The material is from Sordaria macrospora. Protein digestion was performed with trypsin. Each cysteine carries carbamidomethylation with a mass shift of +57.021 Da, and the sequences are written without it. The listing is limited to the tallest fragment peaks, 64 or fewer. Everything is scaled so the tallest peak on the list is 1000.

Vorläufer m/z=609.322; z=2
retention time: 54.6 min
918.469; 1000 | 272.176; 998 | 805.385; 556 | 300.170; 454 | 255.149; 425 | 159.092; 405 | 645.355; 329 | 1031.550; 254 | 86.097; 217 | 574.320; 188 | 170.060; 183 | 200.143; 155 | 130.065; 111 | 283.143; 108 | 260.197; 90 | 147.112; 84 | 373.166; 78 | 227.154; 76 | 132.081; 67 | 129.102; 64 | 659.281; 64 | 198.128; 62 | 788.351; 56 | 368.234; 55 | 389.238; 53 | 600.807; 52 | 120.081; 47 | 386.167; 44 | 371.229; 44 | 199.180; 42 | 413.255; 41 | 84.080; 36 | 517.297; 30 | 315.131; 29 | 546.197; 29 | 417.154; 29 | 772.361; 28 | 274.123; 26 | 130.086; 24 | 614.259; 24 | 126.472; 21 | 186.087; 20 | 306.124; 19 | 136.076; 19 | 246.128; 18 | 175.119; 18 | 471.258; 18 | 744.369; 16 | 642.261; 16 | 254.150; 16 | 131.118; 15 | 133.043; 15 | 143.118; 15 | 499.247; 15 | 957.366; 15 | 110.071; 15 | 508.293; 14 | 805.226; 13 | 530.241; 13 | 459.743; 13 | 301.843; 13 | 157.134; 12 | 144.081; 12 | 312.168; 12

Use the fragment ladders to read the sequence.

Taking the precursor at m/z 609.322 with its charge of 2+, we get a neutral mass of 1216.629 Da.

y-ion series, C-terminus onward, starting at 19.018 (water plus a proton):
y1 147.112: +128.094 = K
y2 260.197: +113.085 = L/I
y3 389.238: +129.041 = E
y4 517.297: +128.059 = Q
y5 574.320: +57.023 = G
y6 645.355: +71.035 = A
y7 805.385: +160.030 = C(+57.02)
y8 918.469: +113.084 = L/I
y9 1031.550: +113.081 = L/I
How far from the last y ion to MH+? 186.09 = W

b series, reading in from the N-terminus, initial value a proton (1.007):
b2 300.170: +299.163 = perhaps L/I + W (order unknown)
b3 413.255: +113.085 = L/I

WLLCAGQELK is the matched peptide, and its calculated mass is 1216.627 Da. The mass differences alone cannot distinguish L from I.

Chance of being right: 0.99
Fragment ions: imm. K-NH3 84.08 | imm. L/I 86.10 | y1-H2O 129.10 | y1-NH3 130.09 | imm. C(cam) 133.04 | y1 147.11 | imm. W 159.09 | internal-GQ 186.09 | internal-LC-CO 246.13 | y2 260.20 | a2 272.18 | internal-LC 274.12 | b2 300.17 | internal-GQE 315.13 | y3-H2O 371.23 | internal-AGQE 386.17 | y3 389.24 | b3 413.26 | internal-CAGQ 417.15 | y8^2 459.74 | y4 517.30 | y5 574.32 | precursor-NH3^2 600.81 | y6 645.36 | y7-NH3 788.35 | y7 805.39 | y8 918.47 | y9 1031.55